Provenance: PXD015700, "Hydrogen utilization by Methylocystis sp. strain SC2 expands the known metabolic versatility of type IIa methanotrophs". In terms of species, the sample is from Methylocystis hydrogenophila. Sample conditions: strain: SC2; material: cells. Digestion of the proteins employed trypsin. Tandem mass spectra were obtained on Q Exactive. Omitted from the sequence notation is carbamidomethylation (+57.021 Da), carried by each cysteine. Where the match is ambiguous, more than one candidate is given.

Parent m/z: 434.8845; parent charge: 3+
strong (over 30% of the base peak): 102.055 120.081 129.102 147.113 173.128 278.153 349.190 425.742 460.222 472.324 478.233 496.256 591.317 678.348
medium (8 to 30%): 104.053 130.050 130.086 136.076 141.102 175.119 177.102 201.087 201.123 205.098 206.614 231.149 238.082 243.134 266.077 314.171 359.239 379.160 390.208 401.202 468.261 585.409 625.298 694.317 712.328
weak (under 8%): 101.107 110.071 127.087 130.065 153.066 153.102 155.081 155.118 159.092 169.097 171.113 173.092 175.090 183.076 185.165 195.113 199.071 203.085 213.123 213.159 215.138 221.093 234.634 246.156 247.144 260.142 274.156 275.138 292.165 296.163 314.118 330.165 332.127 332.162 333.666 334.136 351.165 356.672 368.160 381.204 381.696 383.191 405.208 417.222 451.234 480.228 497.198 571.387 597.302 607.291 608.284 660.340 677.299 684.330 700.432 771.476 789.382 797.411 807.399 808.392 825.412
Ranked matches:
#1 KYGFESLEAMK (confidence 99%)
PTMs: none
Formula: C59H91N13O18S
Intensity explained: 75%
Backbone bonds with an ion: 8 of 10
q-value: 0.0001
Protein: Trigger factor (tig, A0A3G8M2I2)
Location: 265-275
Stretches of unproven order: K1-Y2, E8-A9
Assigned peaks:
* 147.11 = y1
* 278.15 = y2
* 478.23 = y4
* 591.32 = y5
* 296.16 = y5 2+
* 678.35 = y6
* 807.40 = y7
* 292.17 = b2
* 349.19 = b3
* 496.26 = b4
* 625.30 = b5
* 712.33 = b6
* 356.67 = b6 2+
* 825.41 = b7
* 129.10 = y1-H2O
* 130.09 = y1-NH3
* 260.14 = y2-H2O
* 460.22 = y4-H2O
* 660.34 = y6-H2O
* 789.38 = y7-H2O
* 274.16 = b2-H2O
* 275.14 = b2-NH3
* 332.16 = b3-NH3
* 607.29 = b5-H2O
* 694.32 = b6-H2O
* 808.39 = b7-NH3
* 101.11 = a1
* 468.26 = a4
* 597.30 = a5
* 684.33 = a6
* 173.09 = internal EA-CO
* 173.13 = internal SL-CO
* 175.09 = internal AM-CO
* 177.10 = internal GF-CO
* 183.08 = internal EA-H2O
* 201.09 = internal EA
* 201.12 = internal SL
* 203.09 = internal AM
* 205.10 = internal GF
* 215.14 = internal LE-CO
* 221.09 = internal YG
* 243.13 = internal LE
* 314.12 = internal EAM-H2O
* 314.17 = internal LEA
* 330.17 = internal ESL
* 332.13 = internal EAM
* 368.16 = internal YGF
* 401.20 = internal SLEA
* 102.06 = imm. E
* 104.05 = imm. M
* 120.08 = imm. F
* 136.08 = imm. Y